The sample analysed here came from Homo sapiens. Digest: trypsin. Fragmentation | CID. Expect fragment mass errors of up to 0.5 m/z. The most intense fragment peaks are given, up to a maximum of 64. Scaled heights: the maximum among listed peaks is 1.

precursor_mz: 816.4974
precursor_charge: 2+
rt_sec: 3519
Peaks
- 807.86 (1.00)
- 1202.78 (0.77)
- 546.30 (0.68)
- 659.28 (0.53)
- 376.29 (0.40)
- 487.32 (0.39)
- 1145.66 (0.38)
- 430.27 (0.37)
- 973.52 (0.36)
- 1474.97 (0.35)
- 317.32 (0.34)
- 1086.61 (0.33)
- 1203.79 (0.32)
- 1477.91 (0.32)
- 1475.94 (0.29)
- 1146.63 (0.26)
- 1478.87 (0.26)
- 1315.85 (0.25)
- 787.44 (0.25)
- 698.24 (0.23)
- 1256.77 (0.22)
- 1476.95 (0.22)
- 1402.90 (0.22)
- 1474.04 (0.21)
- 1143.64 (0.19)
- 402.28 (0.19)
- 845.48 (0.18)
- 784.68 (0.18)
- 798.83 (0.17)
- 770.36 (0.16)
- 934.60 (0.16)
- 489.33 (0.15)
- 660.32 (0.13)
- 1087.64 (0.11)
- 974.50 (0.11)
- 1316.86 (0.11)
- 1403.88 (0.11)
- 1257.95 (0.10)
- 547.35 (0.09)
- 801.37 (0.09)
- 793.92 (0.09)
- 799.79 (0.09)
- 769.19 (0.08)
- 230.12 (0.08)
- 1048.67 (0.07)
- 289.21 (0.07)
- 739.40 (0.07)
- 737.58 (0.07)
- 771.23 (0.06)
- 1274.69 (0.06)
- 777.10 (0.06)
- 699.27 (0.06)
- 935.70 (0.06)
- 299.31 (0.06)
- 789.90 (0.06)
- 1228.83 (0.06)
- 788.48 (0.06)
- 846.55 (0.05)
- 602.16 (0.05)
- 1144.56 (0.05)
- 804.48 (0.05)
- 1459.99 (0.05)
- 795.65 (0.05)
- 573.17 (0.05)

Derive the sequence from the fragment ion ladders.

The precursor sits at m/z 816.4974 with charge 2+, so the neutral mass is 1630.980 Da.

The y ladder begins at 19.018 (water plus a proton) and is read from the C-terminus:
y1 376.29: +357.27 = K(+229.16)
y2 489.33: +113.04 = L/I
y3 546.30: +56.97 = G
y4 659.28: +112.98 = L/I
y5 787.44: +128.16 = Q
y6 934.60: +147.16 = F
y7 1048.67: +114.07 = N
y8 1145.66: +96.99 = P
y9 1202.78: +57.12 = G
y10 1315.85: +113.07 = L/I
From the final y ion to the full peptide (MH+): 316.14 = S with the terminal +229.16

b series, N-terminal residue first, counted from a proton (1.007):
b1 317.32: +316.31 = S with the terminal +229.16
b2 430.27: +112.95 = L/I
b3 487.32: +57.05 = G
b5 698.24: +210.92 = a gap that may be N + P (this step gives no order)
b6 845.48: +147.24 = F
b7 973.52: +128.04 = Q
b8 1086.61: +113.09 = L/I
b9 1143.64: +57.03 = G
b10 1256.77: +113.13 = L/I
From the final b ion to the full peptide (MH+, water subtracted): 357.21 = K(+229.16)

The spectrum matches (tmt)-SIGPNFQLGLK(tmt), whose calculated mass is 1630.981 Da. Caveat: nothing in these steps tells L from I.

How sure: confident, 99%
Annotated peaks: y1 = 376.29, y2 = 489.33, y3 = 546.30, y4 = 659.28, y5 = 787.44, y6 = 934.60, y7 = 1048.67, y8 = 1145.66, y9 = 1202.78, y9^2 = 602.16, y10 = 1315.85, b1 = 317.32, b2 = 430.27, b3 = 487.32, b5 = 698.24, b6 = 845.48, b7 = 973.52, b8 = 1086.61, b9 = 1143.64, b10 = 1256.77, y5-NH3 = 770.36, a1 = 289.21, a2 = 402.28, a10 = 1228.83, prec-H2O^2 = 807.86, y3 M+1 = 547.35, y4 M+1 = 660.32, b5 M+1 = 699.27, y5-NH3 M+1 = 771.23, y5 M+1 = 788.48, b6 M+1 = 846.55, y6 M+1 = 935.70, b7 M+1 = 974.50, b8 M+1 = 1087.64, b9 M+1 = 1144.56, y8 M+1 = 1146.63, y9 M+1 = 1203.79, b10 M+1 = 1257.95, y10 M+1 = 1316.86